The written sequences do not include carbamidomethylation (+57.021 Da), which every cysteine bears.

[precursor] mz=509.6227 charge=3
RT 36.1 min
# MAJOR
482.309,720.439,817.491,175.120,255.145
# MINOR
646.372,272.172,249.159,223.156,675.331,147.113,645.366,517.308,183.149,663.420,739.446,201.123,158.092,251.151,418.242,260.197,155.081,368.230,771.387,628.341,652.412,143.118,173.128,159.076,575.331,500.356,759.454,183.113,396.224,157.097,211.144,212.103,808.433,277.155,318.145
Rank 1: SKATESALSAVPLPR
Match probability: 90%
PTMs: none
Formula: C66H115N19O22
Calculated mass: 1525.8464 Da
Mass error: -0.1 ppm
Explained intensity: 48%
Observed mass: 1525.846 Da
Residues whose order the peaks leave open: S1-A7, A10-V11, P12-L13
Peaks accounted for: y1-NH3+ at 158.092, internal-SA at 159.076, internal-LS-CO at 173.128, y1+ at 175.120, internal-LS-H2O at 183.113, internal-PL-CO at 183.149, internal-LS at 201.123, internal-PL at 211.144, y2-NH3+ at 255.145, y2+ at 272.172, y3-NH3+ at 368.230, y4+ at 482.309, y6+ at 652.412, b7+ at 675.331, y7+ at 739.446, b8-NH3+ at 771.387

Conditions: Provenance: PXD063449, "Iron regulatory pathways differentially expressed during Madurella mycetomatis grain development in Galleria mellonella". Organism of origin: Madurella mycetomatis. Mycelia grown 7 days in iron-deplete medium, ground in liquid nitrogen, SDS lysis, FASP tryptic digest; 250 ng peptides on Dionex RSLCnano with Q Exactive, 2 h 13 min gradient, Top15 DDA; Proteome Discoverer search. Sample details: strain: MM55; material: mycelia; treatment: iron limitation; time: 7 days; medium: iron-deplete yeast nitrogen base with glucose and glutamine, pH 6.5; extract: SDS lysate, FASP tryptic digest. Digested with trypsin. Acquired on Q Exactive with HCD.